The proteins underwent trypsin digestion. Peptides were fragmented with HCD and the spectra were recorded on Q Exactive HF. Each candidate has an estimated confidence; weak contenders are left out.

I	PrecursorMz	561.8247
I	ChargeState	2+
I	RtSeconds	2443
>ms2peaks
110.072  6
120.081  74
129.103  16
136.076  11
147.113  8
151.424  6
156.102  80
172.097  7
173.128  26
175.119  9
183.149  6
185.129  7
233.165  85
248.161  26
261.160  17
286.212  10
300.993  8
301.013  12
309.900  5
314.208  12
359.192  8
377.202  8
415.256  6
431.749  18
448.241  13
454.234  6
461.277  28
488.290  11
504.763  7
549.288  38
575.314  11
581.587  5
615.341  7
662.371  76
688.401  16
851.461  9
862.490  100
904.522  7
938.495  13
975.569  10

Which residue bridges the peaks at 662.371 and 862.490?
Difference 200.119, in line with lysine (K) with lactylation (residue mass 200.116).

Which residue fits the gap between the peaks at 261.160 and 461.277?
The gap amounts to 200.117; the matching residue is lysine (K) with lactylation at residue mass 200.116.

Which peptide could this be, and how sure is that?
{"FLK(lac)LTAETK": "90%"}

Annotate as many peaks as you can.
Imm-F = 120.08 | y1-18 = 129.10 | y1 = 147.11 | a2 = 233.17 | y2 = 248.16 | b2 = 261.16 | internal LK(lac)-28 = 286.21 | internal LK(lac) = 314.21 | y3-18 = 359.19 | y3 = 377.20 | internal K(lac)LT = 415.26 | y7^2 = 431.75 | y4 = 448.24 | b3 = 461.28 | y8^2 = 488.29 | y5 = 549.29 | y6 = 662.37 | y7 = 862.49 | y8 = 975.57

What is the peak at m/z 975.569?
The peak at m/z 975.569 is assigned to y8, which represents the last 8 residues (LKLTAETK), charge 1+.

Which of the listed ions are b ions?
b2 and b3.